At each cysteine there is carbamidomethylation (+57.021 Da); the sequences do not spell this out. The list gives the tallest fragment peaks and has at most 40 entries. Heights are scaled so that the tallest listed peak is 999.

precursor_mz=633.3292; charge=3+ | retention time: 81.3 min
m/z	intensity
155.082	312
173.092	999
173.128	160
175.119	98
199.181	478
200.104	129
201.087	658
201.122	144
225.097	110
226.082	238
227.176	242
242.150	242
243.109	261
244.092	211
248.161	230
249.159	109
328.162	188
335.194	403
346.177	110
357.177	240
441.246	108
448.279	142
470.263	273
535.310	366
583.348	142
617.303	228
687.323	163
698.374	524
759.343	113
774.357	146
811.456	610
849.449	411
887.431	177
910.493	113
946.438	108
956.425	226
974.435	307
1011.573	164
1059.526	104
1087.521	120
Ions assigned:
- a(2), 173.092
- SI-CO internal, 173.128
- IL-CO internal, 199.181
- AQ internal, 200.104
- b(2), 201.087
- SI internal, 201.122
- IL internal, 227.176
- y(2), 248.161
- y(3), 335.194
- y(4), 448.279
- y(5), 535.310
- y(6), 698.374
- b(7), 759.343
- y(7), 811.456
- y(15)²⁺, 849.449
- a(9), 946.438
- b(9)-H2O, 956.425
- b(9), 974.435
- y(9), 1011.573
- a(10), 1059.526
- b(10), 1087.521
Best candidate: AEAM[Dioxidation]RPAQSILYSLSTK
Confidence: fairly high, 85%
Modifications: dioxidation on M4
Elemental formula: C81H136N22O28S
Monoisotopic mass: 1896.9615 Da
Mass error: +2.2 ppm
Matched intensity: 66%
Cleavages seen: 10 of 16
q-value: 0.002
From protein: Vitellogenin (A0A8R2M827)
Position in protein: 312-328
Order not shown by the fragments: A1-E2, A3-A7, T16-K17

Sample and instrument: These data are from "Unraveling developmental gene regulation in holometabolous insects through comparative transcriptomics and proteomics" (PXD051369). Source organism: Bombyx mori. Sample conditions: material: whole animal; time: egg, freshly laid (white); stage: egg. Enzymatic digestion was performed using trypsin. Acquired on Orbitrap Exploris 480 with HCD.